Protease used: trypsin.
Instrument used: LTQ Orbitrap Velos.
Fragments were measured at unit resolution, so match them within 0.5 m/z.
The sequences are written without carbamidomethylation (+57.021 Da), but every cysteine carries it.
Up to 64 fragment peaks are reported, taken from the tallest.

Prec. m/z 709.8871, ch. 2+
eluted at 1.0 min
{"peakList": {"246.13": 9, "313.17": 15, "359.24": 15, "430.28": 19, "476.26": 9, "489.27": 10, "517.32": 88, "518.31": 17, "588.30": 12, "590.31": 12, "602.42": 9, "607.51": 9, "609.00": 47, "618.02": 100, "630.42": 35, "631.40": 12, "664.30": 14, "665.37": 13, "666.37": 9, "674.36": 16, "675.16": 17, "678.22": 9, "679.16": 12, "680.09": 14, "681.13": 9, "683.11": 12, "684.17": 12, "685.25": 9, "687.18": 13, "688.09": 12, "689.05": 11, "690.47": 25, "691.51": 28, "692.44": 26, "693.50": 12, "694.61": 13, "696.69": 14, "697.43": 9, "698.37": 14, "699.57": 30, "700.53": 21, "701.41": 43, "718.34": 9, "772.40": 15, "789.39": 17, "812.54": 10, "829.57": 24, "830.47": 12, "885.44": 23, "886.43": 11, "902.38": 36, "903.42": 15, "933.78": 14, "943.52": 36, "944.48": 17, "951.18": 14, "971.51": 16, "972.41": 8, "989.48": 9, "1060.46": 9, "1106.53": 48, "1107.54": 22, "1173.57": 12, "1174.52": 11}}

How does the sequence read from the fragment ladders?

The uncharged mass of the precursor at m/z 709.8871 (2+) is 1417.760 Da.

The y series goes from the C-terminus, and its starting value is water plus a proton (19.018):
y2 246.13: +227.11 = a gap that could be A + R, or K/Q + V, or L/I + N
y3 359.24: +113.11 = L/I
y4 430.28: +71.04 = A
y5 517.32: +87.04 = S
y6 630.42: +113.10 = L/I
y7 701.41: +70.99 = A
y8 829.57: +128.16 = K/Q
y9 943.52: +113.95 = N
y10 1106.53: +163.01 = Y
Mass difference, last y ion to MH+: 312.24 = maybe R + R

For the b series, read from the N-terminus and start from a proton (1.007):
b? 313.17: +312.16 = maybe R + R
b? 476.26: +163.09 = Y
b? 590.31: +114.05 = N
b? 718.34: +128.03 = K/Q
b? 789.39: +71.05 = A
b? 902.38: +112.99 = L/I
b? 989.48: +87.10 = S
b? 1060.46: +70.98 = A
b? 1173.57: +113.11 = L/I
What is left from the last b ion to MH+ less water: 227.19 = a gap that could be A + R, or K/Q + V, or L/I + N

Sequence with mass gaps: <gap 312.16>YN(K/Q)ALSAL<gap 227.11>. L is written for L/I.

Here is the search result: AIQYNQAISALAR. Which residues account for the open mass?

AIQ weighs 312.180, for the gap of 312.16.
AR weighs 227.138, for the gap of 227.11.
Total: 1417.768 Da calculated, 1417.760 Da from the precursor.

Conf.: 99%
Fragment matches: 246.13 = y2, 359.24 = y3, 430.28 = y4, 517.32 = y5, 630.42 = y6, 701.41 = y7, 829.57 = y8, 943.52 = y9, 1106.53 = y10, 618.02 = y11++, 674.36 = y12++, 313.17 = b3, 476.26 = b4, 590.31 = b5, 718.34 = b6, 789.39 = b7, 902.38 = b8, 989.48 = b9, 1060.46 = b10, 1173.57 = b11, 609.00 = y11-H2O++, 772.40 = b7-NH3, 885.44 = b8-NH3, 971.51 = b9-H2O, 518.31 = y5 isotope, 631.40 = y6 isotope, 830.47 = y8 isotope, 886.43 = b8-NH3 isotope, 903.42 = b8 isotope, 944.48 = y9 isotope, 972.41 = b9-H2O isotope, 1107.54 = y10 isotope, 1174.52 = b11 isotope